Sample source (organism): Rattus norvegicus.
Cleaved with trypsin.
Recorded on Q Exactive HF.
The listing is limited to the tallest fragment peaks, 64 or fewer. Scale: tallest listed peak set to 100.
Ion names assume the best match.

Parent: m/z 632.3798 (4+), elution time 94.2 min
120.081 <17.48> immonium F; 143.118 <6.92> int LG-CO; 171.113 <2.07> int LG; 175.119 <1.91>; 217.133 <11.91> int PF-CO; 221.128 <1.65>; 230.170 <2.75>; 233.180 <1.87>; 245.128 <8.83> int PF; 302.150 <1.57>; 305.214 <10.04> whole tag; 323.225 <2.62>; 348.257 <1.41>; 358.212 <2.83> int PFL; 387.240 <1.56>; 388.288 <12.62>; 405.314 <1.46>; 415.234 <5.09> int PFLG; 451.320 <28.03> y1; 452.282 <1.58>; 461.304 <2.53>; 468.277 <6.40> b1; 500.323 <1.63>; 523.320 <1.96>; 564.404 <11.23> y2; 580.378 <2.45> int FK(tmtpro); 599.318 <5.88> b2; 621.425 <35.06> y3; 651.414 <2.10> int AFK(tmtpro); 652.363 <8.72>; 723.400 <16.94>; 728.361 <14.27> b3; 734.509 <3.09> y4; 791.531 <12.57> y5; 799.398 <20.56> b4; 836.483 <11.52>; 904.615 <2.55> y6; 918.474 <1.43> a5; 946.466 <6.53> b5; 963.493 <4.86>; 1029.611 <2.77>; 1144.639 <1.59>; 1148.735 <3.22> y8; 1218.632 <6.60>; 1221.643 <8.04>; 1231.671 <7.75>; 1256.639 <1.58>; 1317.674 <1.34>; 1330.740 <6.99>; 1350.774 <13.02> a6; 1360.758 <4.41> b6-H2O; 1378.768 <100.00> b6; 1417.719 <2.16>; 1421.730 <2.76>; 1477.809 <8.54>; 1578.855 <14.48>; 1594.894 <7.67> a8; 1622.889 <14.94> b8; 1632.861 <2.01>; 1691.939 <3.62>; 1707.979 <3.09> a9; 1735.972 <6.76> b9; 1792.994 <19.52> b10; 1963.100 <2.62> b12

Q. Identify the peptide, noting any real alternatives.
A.
- (tmtpro)-YMEAFK(tmtpro)PFLGIGLK(tmtpro): very strong